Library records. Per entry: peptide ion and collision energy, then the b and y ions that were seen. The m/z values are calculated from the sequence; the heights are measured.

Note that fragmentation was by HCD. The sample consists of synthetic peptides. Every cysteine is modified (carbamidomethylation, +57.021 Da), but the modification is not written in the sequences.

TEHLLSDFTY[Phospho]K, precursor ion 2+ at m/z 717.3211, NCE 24
147.113 <40> "y1+"
231.098 <30> "b2+"
368.156 <260> "b3+"
390.142 <50> "y2+"
481.241 <240> "b4+"
491.190 <40> "y3+"
594.325 <190> "b5+"
602.276 <1000> "y9++"
638.259 <110> "y4+"
666.797 <30> "y10++"
681.357 <40> "b6+"
753.286 <60> "y5+"
796.384 <60> "b7+"
840.318 <310> "y6+"
943.452 <10> "b8+"
953.402 <360> "y7+"
1044.500 <30> "b9+"
1066.486 <220> "y8+"
1203.545 <70> "y9+"
1287.529 <30> "b10+"

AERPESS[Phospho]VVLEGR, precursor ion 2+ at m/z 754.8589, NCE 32
175.119 <300> "y1+"
201.087 <80> "b2+"
232.140 <1000> "y2+"
357.188 <780> "b3+"
361.183 <260> "y3+"
474.267 <280> "y4+"
573.336 <150> "y5+"
583.283 <260> "b5+"
654.819 <90> "y11++"
672.404 <390> "y6+"
839.402 <110> "y7+"
1035.451 <160> "b9+"
1148.535 <100> "b10+"
1152.530 <220> "y10+"
1277.577 <80> "b11+"

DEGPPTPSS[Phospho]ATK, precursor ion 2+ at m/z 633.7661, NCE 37
147.113 <1000> "y1+"
245.077 <980> "b2+"
248.160 <150> "y2+"
302.098 <460> "b3+"
483.221 <360> "y9++"
670.281 <780> "y6+"
868.381 <920> "y8+"

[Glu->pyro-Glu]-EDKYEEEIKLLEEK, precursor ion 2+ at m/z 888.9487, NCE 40
147.113 <540> "y1+"
227.066 <80> "b2+"
276.155 <580> "y2+"
355.161 <390> "b3+"
405.198 <320> "y3+"
501.298 <20> "y8++"
518.225 <1000> "b4+"
518.282 <250> "y4+"
630.311 <20> "b10++"
631.366 <390> "y5+"
647.267 <350> "b5+"
759.461 <260> "y6+"
776.310 <150> "b6+"
872.545 <100> "y7+"
1001.588 <60> "y8+"
1018.436 <130> "b8+"
1130.630 <80> "y9+"
1146.531 <50> "b9+"
1259.673 <90> "y10+"
1422.736 <30> "y11+"

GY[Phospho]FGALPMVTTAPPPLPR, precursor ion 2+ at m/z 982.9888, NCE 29
272.172 <50> "y2+"
301.058 <80> "b2+"
448.127 <60> "b3+"
482.309 <10> "y4+"
505.148 <50> "b4+"
576.185 <200> "b5+"
579.361 <40> "y5+"
638.858 <10> "y12++"
676.414 <440> "y6+"
689.269 <210> "b6+"
695.400 <20> "y13++"
747.451 <60> "y7+"
848.499 <40> "y8+"
949.547 <160> "y9+"
1016.431 <30> "b9+"
1048.615 <60> "y10+"
1179.655 <20> "y11+"
1276.708 <1000> "y12+"
1289.564 <20> "b12+"
1389.792 <60> "y13+"
1517.851 <10> "y15+"

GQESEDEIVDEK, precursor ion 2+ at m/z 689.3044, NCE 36
147.113 <250> "y1+"
186.087 <1000> "b2+"
276.155 <530> "y2+"
315.130 <140> "b3+"
391.182 <630> "y3+"
490.251 <570> "y4+"
603.335 <270> "y5+"
732.377 <130> "y6+"
847.404 <270> "y7+"
976.447 <140> "y8+"
1063.479 <330> "y9+"
1192.522 <210> "y10+"

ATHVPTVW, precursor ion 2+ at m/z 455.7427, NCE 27
205.097 <1000> "y1+"
304.166 <120> "y2+"
310.151 <290> "b3+"
409.219 <910> "b4+"
502.266 <20> "y4+"
506.272 <20> "b5+"
607.320 <340> "b6+"
706.388 <430> "b7+"

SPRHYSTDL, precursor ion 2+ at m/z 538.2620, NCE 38
132.102 <260> "y1+"
185.092 <20> "b2+"
239.630 <110> "b4++"
247.129 <220> "y2+"
321.161 <220> "b5++"
341.193 <300> "b3+"
348.177 <20> "y3+"
364.677 <390> "b6++"
415.201 <60> "b7++"
472.715 <270> "b8++"
478.252 <1000> "b4+"
641.315 <310> "b5+"
728.347 <140> "b6+"
829.395 <40> "b7+"
891.432 <40> "y7+"
944.422 <260> "b8+"
988.485 <10> "y8+"